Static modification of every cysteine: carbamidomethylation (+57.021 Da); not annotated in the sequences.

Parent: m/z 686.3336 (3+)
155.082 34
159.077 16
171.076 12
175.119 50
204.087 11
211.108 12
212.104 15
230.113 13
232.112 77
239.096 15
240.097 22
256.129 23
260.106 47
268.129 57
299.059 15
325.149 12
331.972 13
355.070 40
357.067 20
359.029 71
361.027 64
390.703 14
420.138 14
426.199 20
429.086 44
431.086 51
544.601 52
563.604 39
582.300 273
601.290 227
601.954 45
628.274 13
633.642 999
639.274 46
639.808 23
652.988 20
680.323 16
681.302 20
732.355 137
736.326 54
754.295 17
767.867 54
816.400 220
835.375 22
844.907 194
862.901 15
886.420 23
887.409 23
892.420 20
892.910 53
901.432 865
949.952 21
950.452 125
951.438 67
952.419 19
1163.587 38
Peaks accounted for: none
Call: not identified

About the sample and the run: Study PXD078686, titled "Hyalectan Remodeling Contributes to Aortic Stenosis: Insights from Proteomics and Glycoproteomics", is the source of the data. The sample was prepared from Homo sapiens. Sample details: material: aortic valve leaflet; extract: 4 M guanidine hydrochloride extract (core matrisome), deglycosylated. The enzyme used for digestion was trypsin. Acquisition details: instrument Q Exactive HF, fragmentation HCD.